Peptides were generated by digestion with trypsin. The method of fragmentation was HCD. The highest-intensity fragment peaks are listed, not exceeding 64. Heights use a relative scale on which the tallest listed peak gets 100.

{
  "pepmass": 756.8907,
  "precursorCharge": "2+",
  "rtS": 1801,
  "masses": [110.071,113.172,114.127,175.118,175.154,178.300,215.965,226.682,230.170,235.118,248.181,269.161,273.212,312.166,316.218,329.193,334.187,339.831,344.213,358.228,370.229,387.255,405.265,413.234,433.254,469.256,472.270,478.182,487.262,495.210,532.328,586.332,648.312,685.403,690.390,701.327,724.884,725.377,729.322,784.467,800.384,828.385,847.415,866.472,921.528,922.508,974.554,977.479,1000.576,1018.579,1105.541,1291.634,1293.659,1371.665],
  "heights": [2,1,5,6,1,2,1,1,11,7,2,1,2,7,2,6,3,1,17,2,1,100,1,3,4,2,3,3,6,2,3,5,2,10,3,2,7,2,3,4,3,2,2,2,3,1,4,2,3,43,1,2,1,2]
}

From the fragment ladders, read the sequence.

The precursor's neutral mass is 1511.767 Da, given m/z 756.8907 and charge 2+.

Stepping through the y ions from the C-terminus, beginning from water plus a proton (19.018):
y1 175.118: +156.100 = R
y3 329.193: +154.075 = perhaps G + P (order unknown)
y5 487.262: +158.069 = perhaps A + S, or G + T (order unknown)
y6 586.332: +99.070 = V
y7 685.403: +99.071 = V
y8 784.467: +99.064 = V
y9 921.528: +137.061 = H
y10 1018.579: +97.051 = P
Beyond the last y ion, up to the whole peptide (MH+): 494.20 = residues not identified by this step

The b ions, taken from the N-terminus, build up from a proton (1.007):
b1 344.213: +343.206 = N with the terminal +229.16
b2 495.210: +150.997 = C(+47.98)
b4 729.322: +234.112 = perhaps A + Y, or F + S, or H + P (order unknown)
b5 828.385: +99.063 = V

That gives [TMT6plex]-NC[Trioxidation]PHVVV<gap 158.069><gap 154.075>R; these steps do not settle the rest.

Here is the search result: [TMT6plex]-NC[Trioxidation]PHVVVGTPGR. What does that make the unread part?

The gap of 158.069 is GT, calculated 158.069.
The gap of 154.075 is PG, calculated 154.074.
Peptide mass: 1511.772 Da (calculated).

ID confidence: fairly confident, 90%
Assigned peaks: 110.071 imm H, 175.118 y1, 230.170 intact tag, 312.166 y3-NH3, 316.218 a1, 329.193 y3, 334.187 int(PHV), 344.213 b1, 433.254 int(PHVV), 469.256 y5-H2O, 478.182 b2-NH3, 487.262 y5, 495.210 b2, 532.328 int(PHVVV), 586.332 y6, 685.403 y7, 701.327 a4, 729.322 b4, 784.467 y8, 828.385 b5, 921.528 y9, 1000.576 y10-H2O, 1018.579 y10